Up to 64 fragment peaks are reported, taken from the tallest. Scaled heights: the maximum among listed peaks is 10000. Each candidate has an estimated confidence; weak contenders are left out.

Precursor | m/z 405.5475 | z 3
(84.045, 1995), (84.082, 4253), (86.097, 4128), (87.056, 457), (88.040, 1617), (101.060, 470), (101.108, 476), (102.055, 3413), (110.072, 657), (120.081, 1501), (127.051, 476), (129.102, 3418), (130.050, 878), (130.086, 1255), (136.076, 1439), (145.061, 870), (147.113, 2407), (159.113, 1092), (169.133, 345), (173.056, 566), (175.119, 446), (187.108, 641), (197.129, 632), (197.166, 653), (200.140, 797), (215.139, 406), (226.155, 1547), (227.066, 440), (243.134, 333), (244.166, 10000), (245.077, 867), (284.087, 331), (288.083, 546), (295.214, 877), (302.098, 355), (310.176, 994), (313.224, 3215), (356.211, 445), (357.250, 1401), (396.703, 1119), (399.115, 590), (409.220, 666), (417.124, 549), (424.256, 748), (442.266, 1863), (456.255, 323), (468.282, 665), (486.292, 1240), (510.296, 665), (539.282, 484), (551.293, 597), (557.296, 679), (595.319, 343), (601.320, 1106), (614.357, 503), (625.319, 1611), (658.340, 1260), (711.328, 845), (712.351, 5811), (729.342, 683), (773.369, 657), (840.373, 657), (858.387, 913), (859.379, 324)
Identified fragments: 84.045 -> imm(E-H2O), 84.082 -> imm(K-NH3), 86.097 -> imm(L/I), 88.040 -> imm(D), 101.108 -> a1, 102.055 -> imm(E), 129.102 -> y1-H2O, 130.086 -> y1-NH3, 145.061 -> N[+0.9840]G-CO internal, 147.113 -> y1, 173.056 -> N[+0.9840]G internal, 200.140 -> b2, 215.139 -> IE-CO internal, 226.155 -> y2-H2O, 227.066 -> EN[+0.9840]-H2O internal, 243.134 -> IE internal, 244.166 -> y2, 245.077 -> EN[+0.9840] internal, 284.087 -> EN[+0.9840]G-H2O internal, 288.083 -> N[+0.9840]GD internal, 295.214 -> b3-H2O, 302.098 -> EN[+0.9840]G internal, 313.224 -> b3, 357.250 -> y3, 417.124 -> EN[+0.9840]GD internal, 424.256 -> b4-H2O, 442.266 -> b4, 468.282 -> y4-H2O, 486.292 -> y4, 539.282 -> b5-H2O, 557.296 -> b5, 601.320 -> y5, 658.340 -> y6, 711.328 -> b7-H2O, 729.342 -> b7, 773.369 -> y7, 840.373 -> b8-H2O, 858.387 -> b8
Rank 1: KAIEN[+0.9840]GDEIPK (99%)
Mods: deamidation on N5; Formula: C52H87N13O20; Bond coverage: 9 of 10; Source protein: 5'-3' exoribonuclease 1 (XRN1, P22147); Species: Saccharomyces cerevisiae

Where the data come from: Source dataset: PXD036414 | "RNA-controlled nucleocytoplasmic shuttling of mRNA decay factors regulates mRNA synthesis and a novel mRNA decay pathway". The sample originates from Saccharomyces cerevisiae. Sample conditions: treatment: anti-FLAG pull-down (bait Xrn1-FLAG); extract: SDS-PAGE in-gel tryptic digest. Proteolysis: trypsin. Setup: Q Exactive, HCD.